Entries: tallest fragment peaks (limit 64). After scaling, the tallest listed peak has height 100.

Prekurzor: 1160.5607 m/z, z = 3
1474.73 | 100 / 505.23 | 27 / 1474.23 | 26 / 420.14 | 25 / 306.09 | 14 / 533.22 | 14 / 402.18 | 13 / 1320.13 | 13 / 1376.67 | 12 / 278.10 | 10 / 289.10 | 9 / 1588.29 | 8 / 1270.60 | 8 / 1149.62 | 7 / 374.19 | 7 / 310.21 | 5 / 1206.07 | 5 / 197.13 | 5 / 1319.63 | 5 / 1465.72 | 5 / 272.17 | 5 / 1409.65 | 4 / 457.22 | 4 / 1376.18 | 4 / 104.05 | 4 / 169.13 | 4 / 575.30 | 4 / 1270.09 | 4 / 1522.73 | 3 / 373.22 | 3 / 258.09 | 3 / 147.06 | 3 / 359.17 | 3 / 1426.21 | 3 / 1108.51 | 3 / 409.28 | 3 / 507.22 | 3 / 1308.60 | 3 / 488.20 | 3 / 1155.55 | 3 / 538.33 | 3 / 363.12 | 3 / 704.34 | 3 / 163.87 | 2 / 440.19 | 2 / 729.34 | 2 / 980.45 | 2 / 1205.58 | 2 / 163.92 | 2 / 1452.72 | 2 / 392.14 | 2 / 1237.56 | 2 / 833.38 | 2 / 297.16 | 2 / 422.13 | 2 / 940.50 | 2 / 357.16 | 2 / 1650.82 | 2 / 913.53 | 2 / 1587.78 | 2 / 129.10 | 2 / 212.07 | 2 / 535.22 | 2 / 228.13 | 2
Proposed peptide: MC(pam)GGIPVIVETTAENGWKLTAEQFEEAMTPR
ID confidence: 75%
Other possibilities: none of these - 25%
Neutral mass: 3478.660 Da
Fragment ions:
1474.73 | 100 unassigned / 505.23 | 27 a5+ / 1474.23 | 26 y26++ / 420.14 | 25 b4+ / 306.09 | 14 b2+ / 533.22 | 14 b5+ / 402.18 | 13 C(pam)GGI internal / 1320.13 | 13 y23++ isotope / 1376.67 | 12 y24++ isotope / 278.10 | 10 a2+ / 289.10 | 9 C(pam)GG internal / 1588.29 | 8 unassigned / 1270.60 | 8 y22++ isotope / 1149.62 | 7 unassigned / 374.19 | 7 unassigned / 310.21 | 5 IPV internal / 1206.07 | 5 y21++ isotope / 197.13 | 5 unassigned / 1319.63 | 5 y23++ / 1465.72 | 5 y26-NH3++ / 272.17 | 5 y2+ / 1409.65 | 4 y12+ / 457.22 | 4 unassigned / 1376.18 | 4 y24++ / 104.05 | 4 immonium M / 169.13 | 4 unassigned / 575.30 | 4 y5+ / 1270.09 | 4 y22++ / 1522.73 | 3 y13+ / 373.22 | 3 y3+ / 258.09 | 3 unassigned / 147.06 | 3 unassigned / 359.17 | 3 unassigned / 1426.21 | 3 unassigned / 1108.51 | 3 y9+ / 409.28 | 3 PVIV internal / 507.22 | 3 unassigned / 1308.60 | 3 y11+ / 488.20 | 3 unassigned / 1155.55 | 3 unassigned / 538.33 | 3 PVIVE internal / 363.12 | 3 b3+ / 704.34 | 3 y6+ / 163.87 | 2 unassigned / 440.19 | 2 unassigned / 729.34 | 2 b7+ / 980.45 | 2 y8+ / 1205.58 | 2 y21++ / 163.92 | 2 unassigned / 1452.72 | 2 unassigned / 392.14 | 2 a4+ / 1237.56 | 2 y10+ / 833.38 | 2 y7+ / 297.16 | 2 unassigned / 422.13 | 2 unassigned / 940.50 | 2 unassigned / 357.16 | 2 unassigned / 1650.82 | 2 y14+ / 913.53 | 2 unassigned / 1587.78 | 2 y29++ / 129.10 | 2 unassigned / 212.07 | 2 unassigned / 535.22 | 2 unassigned / 228.13 | 2 GGI internal

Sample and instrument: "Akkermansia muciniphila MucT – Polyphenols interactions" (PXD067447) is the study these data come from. Sample species: Akkermansia muciniphila ATCC BAA-835. Sample conditions: strain: MucT (ATCC BAA-835); material: cells; medium: basal medium; treatment: vehicle control; time: 21 h. Enzymatic digestion was performed using trypsin. Instrument used: Orbitrap Exploris 480. Fragmentation used: HCD.